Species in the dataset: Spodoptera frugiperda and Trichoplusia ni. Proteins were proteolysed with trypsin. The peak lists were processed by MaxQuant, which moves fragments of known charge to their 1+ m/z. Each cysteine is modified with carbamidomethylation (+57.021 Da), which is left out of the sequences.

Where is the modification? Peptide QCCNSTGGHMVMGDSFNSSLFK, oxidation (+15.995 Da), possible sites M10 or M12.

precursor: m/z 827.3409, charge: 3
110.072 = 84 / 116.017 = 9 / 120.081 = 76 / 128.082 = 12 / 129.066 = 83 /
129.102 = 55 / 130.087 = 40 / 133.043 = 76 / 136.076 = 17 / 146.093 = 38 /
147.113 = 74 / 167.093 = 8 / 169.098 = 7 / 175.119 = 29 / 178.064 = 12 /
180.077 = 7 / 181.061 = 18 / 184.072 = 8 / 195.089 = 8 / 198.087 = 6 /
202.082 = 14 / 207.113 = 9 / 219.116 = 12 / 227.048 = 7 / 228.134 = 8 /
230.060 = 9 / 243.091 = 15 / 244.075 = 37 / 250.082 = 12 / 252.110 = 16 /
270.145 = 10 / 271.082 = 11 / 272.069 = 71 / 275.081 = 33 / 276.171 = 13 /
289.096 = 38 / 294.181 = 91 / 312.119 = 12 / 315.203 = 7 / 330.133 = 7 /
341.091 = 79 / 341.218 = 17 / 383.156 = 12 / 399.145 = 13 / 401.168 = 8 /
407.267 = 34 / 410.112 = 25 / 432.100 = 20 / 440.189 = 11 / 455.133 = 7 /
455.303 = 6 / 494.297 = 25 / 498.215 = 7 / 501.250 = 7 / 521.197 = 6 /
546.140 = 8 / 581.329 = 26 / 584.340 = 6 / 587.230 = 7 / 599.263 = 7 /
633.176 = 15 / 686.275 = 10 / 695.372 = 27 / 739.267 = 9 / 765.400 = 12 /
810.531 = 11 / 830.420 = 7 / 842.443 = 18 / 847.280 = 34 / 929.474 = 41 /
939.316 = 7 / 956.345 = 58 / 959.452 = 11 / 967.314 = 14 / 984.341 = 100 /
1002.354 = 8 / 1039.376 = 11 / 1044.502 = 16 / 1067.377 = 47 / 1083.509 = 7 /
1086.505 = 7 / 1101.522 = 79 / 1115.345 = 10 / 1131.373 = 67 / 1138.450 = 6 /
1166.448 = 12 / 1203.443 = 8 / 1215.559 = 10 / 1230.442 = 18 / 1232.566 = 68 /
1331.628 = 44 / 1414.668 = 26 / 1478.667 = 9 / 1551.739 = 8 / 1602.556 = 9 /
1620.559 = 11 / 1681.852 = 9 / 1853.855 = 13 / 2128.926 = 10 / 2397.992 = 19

Judged by y11+ at 1232.566 and y12+ at 1331.628, the fit is to M10 and not to M12. With the modification at M10, the peptide reads QCCNSTGGHM[Oxidation]VMGDSFNSSLFK.

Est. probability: 99%
Fragment annotation: 110.072 -> imm. H; 120.081 -> imm. F; 129.102 -> y1-H2O+; 130.087 -> y1-NH3+; 133.043 -> imm. C(cam); 147.113 -> y1+; 167.093 -> internal GH-CO; 184.072 -> internal NS-H2O; 195.089 -> internal GH; 202.082 -> internal NS; 252.110 -> internal GGH; 272.069 -> b2-NH3+; 275.081 -> internal CN; 276.171 -> y2-H2O+; 289.096 -> b2+; 294.181 -> y2+; 399.145 -> internal GGHM[Oxidation]; 407.267 -> y3+; 432.100 -> b3-NH3+; 494.297 -> y4+; 546.140 -> b4-NH3+; 581.329 -> y5+; 633.176 -> b5-NH3+; 695.372 -> y6+; 842.443 -> y7+; 847.280 -> b8-H2O+; 929.474 -> y8+; 984.341 -> b9-H2O+; 1002.354 -> b9+; 1044.502 -> y9+; 1083.509 -> y10-H2O+; 1101.522 -> y10+; 1131.373 -> b10-H2O+; 1230.442 -> b11-H2O+; 1232.566 -> y11+; 1331.628 -> y12+; 1414.668 -> y13-CH4SO+; 1478.667 -> y13+; 1620.559 -> b15-H2O+; 1853.855 -> y18-CH4SO+